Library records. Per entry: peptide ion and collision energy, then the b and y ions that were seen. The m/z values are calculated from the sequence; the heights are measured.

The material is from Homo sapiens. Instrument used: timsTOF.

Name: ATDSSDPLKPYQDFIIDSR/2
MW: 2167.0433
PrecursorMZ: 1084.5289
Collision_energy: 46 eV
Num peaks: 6
577.210 999 b6+
750.414 255 y6+
915.442 469 b9+
1253.616 826 y10+
1381.711 357 y11+
1591.848 398 y13+

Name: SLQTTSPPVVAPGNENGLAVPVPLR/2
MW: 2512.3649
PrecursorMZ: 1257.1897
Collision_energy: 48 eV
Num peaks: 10
385.256 813 y3+
531.277 999 b5+
581.377 327 y5+
618.309 610 b6+
680.445 778 y6+
715.362 407 b7+
751.482 354 y7+
911.483 336 b9+
1010.552 345 b10+
1503.828 575 y15+

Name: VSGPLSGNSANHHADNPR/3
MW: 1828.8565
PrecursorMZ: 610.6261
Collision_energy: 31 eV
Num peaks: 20
341.182 329 b4+
355.172 461 y6++
386.215 409 y3+
454.266 606 b5+
480.723 594 y8++
501.242 401 y4+
516.242 485 y9++
559.758 578 y10++
572.279 205 y5+
616.779 385 y11++
645.290 795 y12++
688.806 999 y13++
709.338 253 y6+
745.348 233 y14++
793.875 333 y15++
822.385 417 y16++
846.397 429 y7+
865.901 265 y17++
1121.533 136 b12+
1376.605 124 y13+

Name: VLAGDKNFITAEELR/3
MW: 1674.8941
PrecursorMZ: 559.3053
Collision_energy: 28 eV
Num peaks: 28
213.160 128 b2+
288.203 268 y2+
309.166 311 y5++
349.695 360 b7++
359.690 231 y6++
416.232 274 y7++
417.246 265 y3+
423.229 297 b8++
479.771 263 b9++
489.766 197 y8++
530.295 231 b10++
546.288 420 y4+
584.340 263 b6+
610.835 351 y10++
617.325 999 y5+
668.349 200 y11++
696.859 425 y12++
698.383 271 b7+
718.373 939 y6+
732.378 908 y13++
788.920 265 y14++
831.457 280 y7+
845.452 885 b8+
958.536 123 b9+
978.525 200 y8+
1059.583 240 b10+
1092.568 160 y9+
1130.620 97 b11+

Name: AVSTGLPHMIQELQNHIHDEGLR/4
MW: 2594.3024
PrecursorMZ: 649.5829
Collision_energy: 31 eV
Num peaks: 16
345.224 309 y3+
359.193 639 b4+
420.222 536 y7++
474.267 141 y4+
545.773 999 y9++
589.294 291 y5+
726.353 690 y6+
794.895 317 y13++
810.414 519 b15++
839.437 390 y7+
851.437 141 y14++
916.957 506 y15++
1034.013 600 y17++
1090.539 219 y9+
1119.066 394 y19++
1218.597 321 y10+

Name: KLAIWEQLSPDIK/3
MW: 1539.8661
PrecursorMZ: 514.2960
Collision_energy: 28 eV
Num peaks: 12
260.197 315 y2+
313.223 187 b3+
375.224 69 y3+
426.307 451 b4+
472.277 207 y4+
559.309 493 y5+
612.387 999 b5+
672.393 327 y6+
741.429 211 b6+
800.451 254 y7+
869.488 185 b7+
929.494 124 y8+

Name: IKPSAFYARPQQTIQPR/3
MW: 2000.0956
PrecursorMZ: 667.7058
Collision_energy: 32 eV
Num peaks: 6
242.186 471 b2+
339.239 488 b3+
630.348 914 b11++
831.939 630 y14++
880.466 999 y15++
1034.578 545 b9+

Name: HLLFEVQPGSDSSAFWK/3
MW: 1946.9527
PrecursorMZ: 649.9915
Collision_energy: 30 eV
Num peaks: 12
364.234 273 b3+
480.261 379 y3+
541.251 999 y10++
551.298 286 y4+
605.280 515 y11++
640.345 273 b5+
725.362 269 y6+
739.414 123 b6+
840.389 458 y7+
867.472 189 b7+
984.442 312 y9+
1081.495 211 y10+

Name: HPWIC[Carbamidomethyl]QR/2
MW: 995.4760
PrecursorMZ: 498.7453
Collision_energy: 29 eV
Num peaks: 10
235.119 270 b2+
303.178 61 y2+
421.198 55 b3+
463.208 322 y3+
534.282 96 b4+
576.292 453 y4+
694.313 89 b5+
762.372 999 y5+
822.372 100 b6+
859.424 530 y6+

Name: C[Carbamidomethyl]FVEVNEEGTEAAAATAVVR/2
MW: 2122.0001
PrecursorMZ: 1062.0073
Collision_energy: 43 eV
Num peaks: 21
308.106 645 b2+
407.175 645 b3+
536.217 561 b4+
545.341 269 y5+
616.378 830 y6+
635.286 999 b5+
687.415 584 y7+
749.329 330 b6+
758.452 323 y8+
829.489 384 y9+
878.371 469 b7+
958.532 461 y10+
1007.414 500 b8+
1059.579 300 y11+
1064.435 622 b9+
1116.601 400 y12+
1165.483 238 b10+
1245.643 330 y13+
1365.563 300 b12+
1488.729 492 y15+
1578.674 430 b15+

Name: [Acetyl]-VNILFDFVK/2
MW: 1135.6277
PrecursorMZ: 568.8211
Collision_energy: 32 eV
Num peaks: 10
246.181 418 y2+
256.129 500 b2+
369.213 999 b3+
482.297 306 b4+
508.277 231 y4+
655.345 336 y5+
744.393 589 b6+
768.429 388 y6+
881.513 559 y7+
995.556 320 y8+

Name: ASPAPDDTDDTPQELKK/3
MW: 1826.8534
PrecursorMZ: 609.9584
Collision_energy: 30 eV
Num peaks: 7
388.292 381 y3+
742.446 473 y6+
751.354 999 y13++
786.873 559 y14++
835.399 258 y15++
843.493 559 y7+
985.375 338 b10+